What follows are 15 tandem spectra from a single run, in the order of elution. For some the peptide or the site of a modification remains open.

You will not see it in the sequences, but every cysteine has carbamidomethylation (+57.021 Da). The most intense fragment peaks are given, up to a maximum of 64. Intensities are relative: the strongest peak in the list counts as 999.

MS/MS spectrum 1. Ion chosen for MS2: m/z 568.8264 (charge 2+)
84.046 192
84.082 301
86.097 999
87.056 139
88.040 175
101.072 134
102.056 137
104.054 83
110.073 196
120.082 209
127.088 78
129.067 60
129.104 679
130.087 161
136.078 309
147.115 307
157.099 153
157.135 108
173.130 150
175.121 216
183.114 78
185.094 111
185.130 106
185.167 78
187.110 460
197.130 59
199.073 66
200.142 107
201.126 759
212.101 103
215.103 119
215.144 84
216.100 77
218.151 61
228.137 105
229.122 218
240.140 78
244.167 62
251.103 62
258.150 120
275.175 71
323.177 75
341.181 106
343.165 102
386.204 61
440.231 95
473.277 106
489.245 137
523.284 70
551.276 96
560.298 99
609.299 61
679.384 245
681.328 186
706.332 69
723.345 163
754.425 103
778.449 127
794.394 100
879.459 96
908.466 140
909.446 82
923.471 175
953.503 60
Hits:
* GVTTVGVAYAAK (99%)
Chemical formula: C51H85N13O16
Observed mass: 1135.638 Da
Termini: one end was not made by the enzyme
Explained peaks: 84.082 (imm(K-NH3)); 129.104 (a2); 130.087 (y1-NH3); 136.078 (imm(Y)); 147.115 (y1); 157.099 (b2); 200.142 (y2-H2O); 201.126 (y2-NH3); 218.151 (y2); 228.137 (GVA internal); 240.140 (b3-H2O); 258.150 (b3); 341.181 (b4-H2O); 523.284 (y5); 679.384 (y7); 778.449 (y8)

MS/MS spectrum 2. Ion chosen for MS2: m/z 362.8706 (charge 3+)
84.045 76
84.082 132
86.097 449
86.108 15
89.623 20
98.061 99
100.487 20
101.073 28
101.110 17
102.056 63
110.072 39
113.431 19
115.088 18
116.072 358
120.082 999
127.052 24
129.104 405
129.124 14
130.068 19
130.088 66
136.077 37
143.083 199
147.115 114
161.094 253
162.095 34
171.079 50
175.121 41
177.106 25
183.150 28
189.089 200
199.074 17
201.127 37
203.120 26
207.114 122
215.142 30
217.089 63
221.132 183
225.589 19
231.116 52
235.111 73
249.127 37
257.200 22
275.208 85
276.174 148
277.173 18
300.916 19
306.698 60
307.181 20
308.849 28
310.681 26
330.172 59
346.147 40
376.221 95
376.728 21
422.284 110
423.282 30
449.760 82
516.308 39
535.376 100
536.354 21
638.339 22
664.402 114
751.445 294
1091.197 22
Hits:
* STFSEIFKK (99%)
Chemical formula: C51H79N11O15
Protein's organism: Homo sapiens
Observed mass: 1085.590 Da
Termini: one end was not made by the enzyme
Explained peaks: 84.045 (imm(E-H2O)); 84.082 (imm(K-NH3)); 86.097 (imm(L/I)); 101.110 (imm(K)); 102.056 (imm(E)); 120.082 (imm(F)); 129.104 (y1-H2O); 130.088 (y1-NH3); 147.115 (y1); 161.094 (a2); 171.079 (b2-H2O); 189.089 (b2); 207.114 (FS-CO internal); 221.132 (TF-CO internal); 231.116 (TF-H2O internal); 235.111 (FS internal); 249.127 (TF internal); 257.200 (y2-H2O); 275.208 (y2); 276.174 (FK internal); 330.172 (SEI internal); 376.221 (y6 2+); 422.284 (y3); 449.760 (y7 2+); 535.376 (y4); 664.402 (y5); 751.445 (y6)

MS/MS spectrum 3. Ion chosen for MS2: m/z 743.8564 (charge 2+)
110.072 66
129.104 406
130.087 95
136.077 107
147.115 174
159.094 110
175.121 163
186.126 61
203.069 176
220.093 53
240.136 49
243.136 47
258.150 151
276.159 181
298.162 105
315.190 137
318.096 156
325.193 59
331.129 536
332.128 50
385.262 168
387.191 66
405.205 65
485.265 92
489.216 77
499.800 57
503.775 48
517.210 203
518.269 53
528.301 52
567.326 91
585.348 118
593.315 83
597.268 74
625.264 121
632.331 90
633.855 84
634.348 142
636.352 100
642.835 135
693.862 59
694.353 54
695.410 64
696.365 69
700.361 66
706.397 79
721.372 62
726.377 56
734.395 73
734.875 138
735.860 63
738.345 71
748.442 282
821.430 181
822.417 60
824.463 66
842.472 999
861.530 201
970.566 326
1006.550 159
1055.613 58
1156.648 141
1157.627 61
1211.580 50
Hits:
* SDDYGKDLTSVMR (90%)
Chemical formula: C61H99N17O24S
Protein's organism: Homo sapiens
Observed mass: 1485.698 Da
Termini: one end was not made by the enzyme
Explained peaks: 136.077 (imm(Y)); 175.121 (y1); 203.069 (b2); 318.096 (b3); 489.216 (b9-H2O 2+); 503.775 (y9 2+); 593.315 (y5); 642.835 (y11 2+); 706.397 (y6); 821.430 (y7); 1006.550 (y9)

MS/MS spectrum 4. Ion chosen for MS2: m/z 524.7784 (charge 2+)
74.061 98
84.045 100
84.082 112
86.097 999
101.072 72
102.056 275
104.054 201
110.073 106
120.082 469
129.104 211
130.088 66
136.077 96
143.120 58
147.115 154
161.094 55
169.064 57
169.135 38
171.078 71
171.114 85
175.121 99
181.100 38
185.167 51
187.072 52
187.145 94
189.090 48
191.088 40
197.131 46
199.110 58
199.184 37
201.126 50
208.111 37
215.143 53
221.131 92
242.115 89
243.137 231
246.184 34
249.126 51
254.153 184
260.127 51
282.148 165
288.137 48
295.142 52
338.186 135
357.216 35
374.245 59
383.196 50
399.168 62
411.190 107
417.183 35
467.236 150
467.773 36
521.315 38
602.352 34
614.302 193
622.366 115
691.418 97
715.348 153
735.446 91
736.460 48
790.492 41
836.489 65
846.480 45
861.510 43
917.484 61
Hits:
* MSDIDLNLK (50%)
Observed mass: 1047.542 Da
Explained peaks: 84.082 (imm(K-NH3)); 86.097 (imm(L/I)); 104.054 (imm(M)); 129.104 (y1-H2O); 130.088 (y1-NH3); 147.115 (y1); 191.088 (a2); 357.216 (y3-NH3); 374.245 (y3); 602.352 (y5); 917.484 (y8)

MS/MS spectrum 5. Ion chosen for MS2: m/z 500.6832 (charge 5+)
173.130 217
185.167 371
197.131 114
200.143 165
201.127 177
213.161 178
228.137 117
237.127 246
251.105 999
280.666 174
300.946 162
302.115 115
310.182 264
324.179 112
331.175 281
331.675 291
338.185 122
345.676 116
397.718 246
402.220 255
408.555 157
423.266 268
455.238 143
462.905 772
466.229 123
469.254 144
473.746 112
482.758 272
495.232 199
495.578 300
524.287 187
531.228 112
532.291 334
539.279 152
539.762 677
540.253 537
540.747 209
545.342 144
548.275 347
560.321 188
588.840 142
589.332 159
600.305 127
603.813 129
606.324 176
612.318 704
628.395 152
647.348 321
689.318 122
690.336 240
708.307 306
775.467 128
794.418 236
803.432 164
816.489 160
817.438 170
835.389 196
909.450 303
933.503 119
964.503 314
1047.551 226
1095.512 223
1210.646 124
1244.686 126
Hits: no peptide assigned
Observed mass: 2498.380 Da

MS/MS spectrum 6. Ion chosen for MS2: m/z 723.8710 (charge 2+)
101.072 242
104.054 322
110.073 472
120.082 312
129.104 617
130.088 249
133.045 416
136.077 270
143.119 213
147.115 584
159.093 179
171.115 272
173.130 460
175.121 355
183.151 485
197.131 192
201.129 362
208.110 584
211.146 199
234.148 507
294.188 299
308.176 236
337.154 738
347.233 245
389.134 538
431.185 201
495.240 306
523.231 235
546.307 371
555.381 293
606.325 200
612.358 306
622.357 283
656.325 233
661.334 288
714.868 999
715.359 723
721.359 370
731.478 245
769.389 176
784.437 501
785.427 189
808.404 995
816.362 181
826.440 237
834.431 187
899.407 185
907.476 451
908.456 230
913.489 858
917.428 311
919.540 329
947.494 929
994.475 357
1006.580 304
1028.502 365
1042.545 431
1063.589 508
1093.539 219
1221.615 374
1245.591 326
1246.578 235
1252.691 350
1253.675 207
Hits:
* QPQWVFDSVNAR (99%)
Chemical formula: C65H95N19O19
Protein's organism: Homo sapiens
Observed mass: 1445.727 Da
Termini: one end was not made by the enzyme
Explained peaks: 101.072 (a1); 120.082 (imm(F)); 159.093 (imm(W)); 175.121 (y1); 208.110 (b2-H2O); 337.154 (b3-NH3); 523.231 (b4-NH3); 546.307 (y5); 661.334 (y6); 714.868 (parent-H2O 2+); 715.359 (parent-NH3 2+); 808.404 (y7); 907.476 (y8); 1221.615 (y10)

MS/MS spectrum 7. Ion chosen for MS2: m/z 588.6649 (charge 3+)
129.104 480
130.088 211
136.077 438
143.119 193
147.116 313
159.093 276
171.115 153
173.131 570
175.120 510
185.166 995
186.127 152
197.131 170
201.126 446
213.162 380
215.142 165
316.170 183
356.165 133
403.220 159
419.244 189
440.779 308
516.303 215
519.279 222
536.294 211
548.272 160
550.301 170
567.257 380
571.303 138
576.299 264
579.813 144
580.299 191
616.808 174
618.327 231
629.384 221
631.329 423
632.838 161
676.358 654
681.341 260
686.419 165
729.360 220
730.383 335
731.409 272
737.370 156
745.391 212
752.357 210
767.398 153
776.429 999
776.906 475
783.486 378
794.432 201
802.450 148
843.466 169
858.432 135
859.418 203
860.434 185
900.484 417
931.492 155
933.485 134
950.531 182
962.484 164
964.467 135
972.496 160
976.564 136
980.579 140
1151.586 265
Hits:
* LVTVSIGGHGLGACLGPR (90%)
Chemical formula: C76H130N24O22S
Protein's organism: Homo sapiens
Observed mass: 1762.973 Da
Termini: one end was not made by the enzyme
Explained peaks: 175.120 (y1); 185.166 (a2); 213.162 (b2); 519.279 (y10 2+); 576.299 (y12 2+); 632.838 (y13 2+); 676.358 (y14 2+); 730.383 (y7); 767.398 (y16-H2O 2+); 776.429 (y16 2+); 843.466 (y8); 900.484 (y9); 1151.586 (y12)

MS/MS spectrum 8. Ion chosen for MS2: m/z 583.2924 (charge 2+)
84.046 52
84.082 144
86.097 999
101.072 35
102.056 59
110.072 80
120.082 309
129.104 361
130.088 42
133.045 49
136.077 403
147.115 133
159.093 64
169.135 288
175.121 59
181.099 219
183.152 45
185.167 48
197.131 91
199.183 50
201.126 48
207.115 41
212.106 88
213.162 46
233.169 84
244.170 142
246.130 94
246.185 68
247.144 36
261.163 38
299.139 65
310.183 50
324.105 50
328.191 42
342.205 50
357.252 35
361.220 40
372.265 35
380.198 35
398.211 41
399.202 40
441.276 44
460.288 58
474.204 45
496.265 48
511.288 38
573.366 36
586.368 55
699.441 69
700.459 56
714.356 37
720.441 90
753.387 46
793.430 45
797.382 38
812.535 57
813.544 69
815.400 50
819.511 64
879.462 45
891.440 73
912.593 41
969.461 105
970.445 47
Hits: none found
Observed mass: 1164.570 Da

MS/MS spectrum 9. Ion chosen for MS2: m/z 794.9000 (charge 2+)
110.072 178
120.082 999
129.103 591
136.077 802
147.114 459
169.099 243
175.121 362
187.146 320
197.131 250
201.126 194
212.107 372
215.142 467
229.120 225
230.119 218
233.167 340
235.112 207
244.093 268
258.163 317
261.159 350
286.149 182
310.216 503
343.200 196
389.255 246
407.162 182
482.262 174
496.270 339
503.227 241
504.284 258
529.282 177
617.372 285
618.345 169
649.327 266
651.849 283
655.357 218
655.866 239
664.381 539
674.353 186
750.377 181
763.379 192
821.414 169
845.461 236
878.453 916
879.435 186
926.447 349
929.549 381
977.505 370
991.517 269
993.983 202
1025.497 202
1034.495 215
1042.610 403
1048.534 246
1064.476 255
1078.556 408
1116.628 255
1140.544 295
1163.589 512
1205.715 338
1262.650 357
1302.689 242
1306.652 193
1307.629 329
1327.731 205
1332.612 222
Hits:
* YATLDVYNPFETR (80%)
Observed mass: 1587.785 Da
Explained peaks: 120.082 (imm(F)); 136.077 (imm(Y)); 175.121 (y1); 235.112 (b2); 258.163 (y2-H2O); 649.327 (y5); 763.379 (y6); 926.447 (y7); 1025.497 (y8); 1140.544 (y9)

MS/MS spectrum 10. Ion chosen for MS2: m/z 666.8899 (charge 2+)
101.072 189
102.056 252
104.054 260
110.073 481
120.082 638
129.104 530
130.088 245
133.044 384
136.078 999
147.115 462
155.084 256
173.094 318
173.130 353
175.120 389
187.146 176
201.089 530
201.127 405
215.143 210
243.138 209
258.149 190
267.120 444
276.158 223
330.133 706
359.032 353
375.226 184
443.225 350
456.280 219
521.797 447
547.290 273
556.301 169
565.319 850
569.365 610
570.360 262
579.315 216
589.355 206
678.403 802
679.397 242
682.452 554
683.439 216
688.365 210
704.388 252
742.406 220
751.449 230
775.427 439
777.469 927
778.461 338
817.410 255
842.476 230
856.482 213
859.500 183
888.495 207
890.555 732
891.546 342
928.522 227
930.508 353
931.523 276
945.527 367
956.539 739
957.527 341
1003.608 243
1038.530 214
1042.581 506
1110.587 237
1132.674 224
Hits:
* AEEILVLGGYLR (99%)
Chemical formula: C61H101N15O18
Protein's organism: Homo sapiens
Observed mass: 1331.765 Da
Termini: one end was not made by the enzyme
Explained peaks: 102.056 (imm(E)); 136.078 (imm(Y)); 173.094 (a2); 175.120 (y1); 201.089 (b2); 330.133 (b3); 556.301 (b5); 565.319 (y5); 678.403 (y6); 777.469 (y7); 890.555 (y8); 1132.674 (y10)

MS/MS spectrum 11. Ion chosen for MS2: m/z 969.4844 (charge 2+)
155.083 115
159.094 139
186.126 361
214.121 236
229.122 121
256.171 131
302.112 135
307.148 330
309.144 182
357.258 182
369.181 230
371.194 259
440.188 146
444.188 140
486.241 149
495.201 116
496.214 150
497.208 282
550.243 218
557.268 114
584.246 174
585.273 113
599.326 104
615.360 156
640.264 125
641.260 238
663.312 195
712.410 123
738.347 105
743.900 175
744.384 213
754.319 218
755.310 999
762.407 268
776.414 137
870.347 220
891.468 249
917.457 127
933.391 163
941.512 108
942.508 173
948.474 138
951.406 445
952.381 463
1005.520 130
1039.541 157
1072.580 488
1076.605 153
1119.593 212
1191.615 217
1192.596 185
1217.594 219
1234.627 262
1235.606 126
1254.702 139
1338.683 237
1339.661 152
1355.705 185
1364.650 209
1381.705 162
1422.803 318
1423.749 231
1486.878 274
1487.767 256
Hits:
* AAIDWFDGK[Carbamyl]EFSGNPIK (40%)
Observed mass: 1936.954 Da
Explained peaks: 159.094 (imm(W)); 256.171 (b3); 357.258 (y3); 371.194 (b4); 557.268 (b5); 615.360 (y6); 762.407 (y7); 891.468 (y8); 1119.593 (y10); 1217.594 (y11-NH3); 1234.627 (y11); 1364.650 (y12-NH3); 1381.705 (y12)

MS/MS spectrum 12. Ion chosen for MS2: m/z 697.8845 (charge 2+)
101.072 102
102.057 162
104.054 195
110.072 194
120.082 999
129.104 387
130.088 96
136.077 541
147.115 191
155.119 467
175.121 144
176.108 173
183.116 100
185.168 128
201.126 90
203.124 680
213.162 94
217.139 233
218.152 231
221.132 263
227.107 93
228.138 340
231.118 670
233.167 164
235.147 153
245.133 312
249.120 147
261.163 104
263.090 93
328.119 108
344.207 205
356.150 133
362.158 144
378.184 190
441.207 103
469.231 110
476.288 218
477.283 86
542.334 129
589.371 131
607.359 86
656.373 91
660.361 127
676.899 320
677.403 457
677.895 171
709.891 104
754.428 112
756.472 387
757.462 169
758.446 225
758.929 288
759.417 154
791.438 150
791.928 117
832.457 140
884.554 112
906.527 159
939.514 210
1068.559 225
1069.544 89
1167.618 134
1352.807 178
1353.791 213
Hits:
* INVENAFFTLAR (80%)
Observed mass: 1393.754 Da
Explained peaks: 102.057 (imm(E)); 120.082 (imm(F)); 175.121 (y1); 228.138 (b2); 607.359 (y5); 754.428 (y6); 939.514 (y8); 1068.559 (y9); 1167.618 (y10)

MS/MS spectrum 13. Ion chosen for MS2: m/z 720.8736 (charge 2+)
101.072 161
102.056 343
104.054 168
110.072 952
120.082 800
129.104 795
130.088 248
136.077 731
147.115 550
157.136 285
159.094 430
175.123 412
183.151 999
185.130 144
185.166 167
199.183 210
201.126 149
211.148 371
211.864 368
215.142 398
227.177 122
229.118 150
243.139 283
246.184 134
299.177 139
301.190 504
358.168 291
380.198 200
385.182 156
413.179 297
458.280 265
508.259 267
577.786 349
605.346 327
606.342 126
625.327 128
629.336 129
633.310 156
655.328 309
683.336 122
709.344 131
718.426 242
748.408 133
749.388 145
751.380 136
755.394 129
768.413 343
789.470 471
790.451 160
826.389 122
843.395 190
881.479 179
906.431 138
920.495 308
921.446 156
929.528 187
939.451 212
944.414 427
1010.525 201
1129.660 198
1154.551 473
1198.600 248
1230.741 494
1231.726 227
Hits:
* LEDYMALFPSVR (99%)
Chemical formula: C66H101N15O19S
Protein's organism: Homo sapiens
Observed mass: 1439.733 Da
Termini: one end was not made by the enzyme
Explained peaks: 102.056 (imm(E)); 104.054 (imm(M)); 120.082 (imm(F)); 136.077 (imm(Y)); 175.123 (y1); 215.142 (a2); 243.139 (b2); 358.168 (b3); 458.280 (y4); 605.346 (y5); 655.328 (y11-H2O 2+); 718.426 (y6); 789.470 (y7); 920.495 (y8); 1198.600 (y10)

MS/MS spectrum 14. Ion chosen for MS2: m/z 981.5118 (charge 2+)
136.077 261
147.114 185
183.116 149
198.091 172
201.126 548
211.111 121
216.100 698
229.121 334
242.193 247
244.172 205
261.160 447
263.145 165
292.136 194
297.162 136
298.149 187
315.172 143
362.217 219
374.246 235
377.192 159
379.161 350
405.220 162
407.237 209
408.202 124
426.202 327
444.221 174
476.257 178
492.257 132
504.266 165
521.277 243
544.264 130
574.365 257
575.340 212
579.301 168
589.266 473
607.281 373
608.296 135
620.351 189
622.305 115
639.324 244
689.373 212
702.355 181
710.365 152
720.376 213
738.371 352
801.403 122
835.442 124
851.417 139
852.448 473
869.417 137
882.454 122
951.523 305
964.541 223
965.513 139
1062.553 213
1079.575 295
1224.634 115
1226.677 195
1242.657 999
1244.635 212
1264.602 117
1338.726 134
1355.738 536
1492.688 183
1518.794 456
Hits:
* EVSQYIYQVYDSILKN (99%)
Chemical formula: C90H136N20O29
Protein's organism: Homo sapiens
Observed mass: 1961.009 Da
Termini: one end was not made by the enzyme
Explained peaks: 136.077 (imm(Y)); 198.091 (SQ-H2O internal); 201.126 (a2); 211.111 (b2-H2O); 216.100 (SQ internal); 229.121 (b2); 261.160 (y2); 292.136 (QY internal); 298.149 (b3-H2O); 315.172 (VSQ internal); 374.246 (y3); 405.220 (QYI internal); 426.202 (b4-H2O); 444.221 (b4); 476.257 (y8 2+); 574.365 (y5); 589.266 (b5-H2O); 607.281 (b5); 702.355 (b6-H2O); 720.376 (b6); 835.442 (y7-NH3); 852.448 (y7); 951.523 (y8); 1062.553 (y9-NH3); 1079.575 (y9); 1224.634 (y10-H2O); 1242.657 (y10); 1338.726 (y11-NH3); 1355.738 (y11); 1518.794 (y12)

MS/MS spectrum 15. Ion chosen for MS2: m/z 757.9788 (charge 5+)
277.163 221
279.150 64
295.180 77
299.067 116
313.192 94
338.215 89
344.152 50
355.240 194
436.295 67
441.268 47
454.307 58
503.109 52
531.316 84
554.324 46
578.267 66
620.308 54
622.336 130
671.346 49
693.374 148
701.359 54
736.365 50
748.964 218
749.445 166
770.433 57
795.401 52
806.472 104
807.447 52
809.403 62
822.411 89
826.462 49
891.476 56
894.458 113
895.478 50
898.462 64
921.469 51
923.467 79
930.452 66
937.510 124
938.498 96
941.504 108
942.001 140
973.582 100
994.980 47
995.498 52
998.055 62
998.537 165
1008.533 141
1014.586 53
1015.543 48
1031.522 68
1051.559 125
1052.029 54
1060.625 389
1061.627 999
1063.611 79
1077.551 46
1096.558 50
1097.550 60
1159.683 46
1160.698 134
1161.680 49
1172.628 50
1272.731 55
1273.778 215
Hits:
* FQSSAVMALQEACEAYLVGLFEDTNLCAIHAK[Carbamyl]R (30%)
Observed mass: 3784.858 Da
Explained peaks: 554.324 (y4); 620.308 (b6); 671.346 (y11 2+); 809.403 (y13 2+); 894.458 (y15 2+)

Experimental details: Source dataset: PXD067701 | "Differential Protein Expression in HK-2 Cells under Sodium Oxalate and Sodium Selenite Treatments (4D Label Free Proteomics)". Source species: Homo sapiens. Experimental condition: strain: HK-2; material: cells. The proteins were cleaved with trypsin. Recorded with HCD fragmentation (instrument: Q Exactive).